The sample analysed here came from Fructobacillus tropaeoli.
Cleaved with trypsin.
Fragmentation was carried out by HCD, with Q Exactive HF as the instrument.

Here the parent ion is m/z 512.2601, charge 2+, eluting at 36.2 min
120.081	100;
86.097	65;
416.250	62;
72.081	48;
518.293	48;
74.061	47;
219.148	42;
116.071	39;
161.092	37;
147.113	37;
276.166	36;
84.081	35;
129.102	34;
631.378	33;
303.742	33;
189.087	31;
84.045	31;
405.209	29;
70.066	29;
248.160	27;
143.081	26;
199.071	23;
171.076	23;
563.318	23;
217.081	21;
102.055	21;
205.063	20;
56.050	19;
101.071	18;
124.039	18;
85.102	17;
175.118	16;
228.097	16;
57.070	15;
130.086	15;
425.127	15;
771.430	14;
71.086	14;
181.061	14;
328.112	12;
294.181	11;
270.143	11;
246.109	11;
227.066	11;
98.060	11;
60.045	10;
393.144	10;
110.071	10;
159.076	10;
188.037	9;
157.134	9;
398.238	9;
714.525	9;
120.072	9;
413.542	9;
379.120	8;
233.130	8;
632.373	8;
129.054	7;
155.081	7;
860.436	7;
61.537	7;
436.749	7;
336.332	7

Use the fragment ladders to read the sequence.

Given a precursor m/z of 512.2601 and a charge of 2+, the neutral mass equals 1022.506 Da.

y series, reading in from the C-terminus, initial value water plus a proton (19.018):
y1 175.118: +156.100 = R
y2 276.166: +101.048 = T
y3 405.209: +129.043 = E
y4 518.293: +113.084 = L/I
y5 631.378: +113.085 = L/I
From the end of the y ladder to the whole peptide (MH+): 392.13 = residues not identified by this step

From a start of one proton (1.007), the b ions read from the N-terminal end:
b2 189.087: +188.080 = a gap (could be G + M, or S + T, in either order)
b3 246.109: +57.022 = G
b4 393.144: +147.035 = M(+15.99)

Together the steps give [gap 188.080]GM(+15.99)LLETR, with each open stretch written as its mass. L is written for L/I.

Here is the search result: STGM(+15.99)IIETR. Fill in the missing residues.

ST accounts for the 188.080 gap (calc. 188.080).
Calculated mass 1022.507 Da; observed 1022.506 Da.

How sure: 99%
Ions assigned: 86.097 imm L/I, 518.293 y4, 74.061 imm T, 161.092 a2, 276.166 y2, 631.378 y5, 189.087 b2, 84.045 imm E-H2O, 405.209 y3, 171.076 b2-H2O, 102.055 imm E, 175.118 y1, 228.097 b3-H2O, 246.109 b3, 60.045 a1, 393.144 b4